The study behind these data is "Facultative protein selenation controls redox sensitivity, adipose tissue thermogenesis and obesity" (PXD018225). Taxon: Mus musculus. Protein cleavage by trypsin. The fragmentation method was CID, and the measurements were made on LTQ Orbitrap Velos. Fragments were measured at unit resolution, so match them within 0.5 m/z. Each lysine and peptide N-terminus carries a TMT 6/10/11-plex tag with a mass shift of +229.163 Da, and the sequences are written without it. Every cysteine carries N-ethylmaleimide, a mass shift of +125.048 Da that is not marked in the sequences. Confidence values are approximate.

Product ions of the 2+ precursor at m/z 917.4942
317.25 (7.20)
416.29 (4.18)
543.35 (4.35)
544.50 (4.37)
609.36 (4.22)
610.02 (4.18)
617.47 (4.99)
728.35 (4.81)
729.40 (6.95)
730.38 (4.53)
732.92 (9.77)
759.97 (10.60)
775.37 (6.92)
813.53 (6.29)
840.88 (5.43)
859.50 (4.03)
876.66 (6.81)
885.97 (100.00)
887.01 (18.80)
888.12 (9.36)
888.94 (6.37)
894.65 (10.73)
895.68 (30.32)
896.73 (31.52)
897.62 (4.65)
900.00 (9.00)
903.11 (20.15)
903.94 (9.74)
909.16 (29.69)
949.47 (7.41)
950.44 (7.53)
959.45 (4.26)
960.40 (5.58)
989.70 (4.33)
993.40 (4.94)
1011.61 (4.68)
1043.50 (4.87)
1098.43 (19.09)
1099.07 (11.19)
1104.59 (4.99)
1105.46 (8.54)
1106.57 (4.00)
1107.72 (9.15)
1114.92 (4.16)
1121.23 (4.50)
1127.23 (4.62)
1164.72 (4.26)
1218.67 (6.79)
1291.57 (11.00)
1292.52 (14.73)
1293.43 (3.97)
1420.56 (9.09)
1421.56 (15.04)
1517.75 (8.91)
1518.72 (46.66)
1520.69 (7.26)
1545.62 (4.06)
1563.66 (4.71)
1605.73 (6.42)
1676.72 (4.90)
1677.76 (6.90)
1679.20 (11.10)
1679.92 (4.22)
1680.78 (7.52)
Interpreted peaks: 317.25 -> b1, 543.35 -> b3, 728.35 -> b5, 1104.59 -> b8, 1291.57 -> y11, 1420.56 -> y12, 1421.56 -> a11, 1517.75 -> y13, 1545.62 -> b12-NH3
Leading candidate: SPEGQFTQLMTLPR
Certainty: 90%
Calculated monoisotopic mass: 1832.9658 Da; Backbone bonds with an ion: 5 of 13; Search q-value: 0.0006; Neutral mass: 1832.974 Da; Stretches of unproven order: G4-Q5, F6-Q8, L9-R14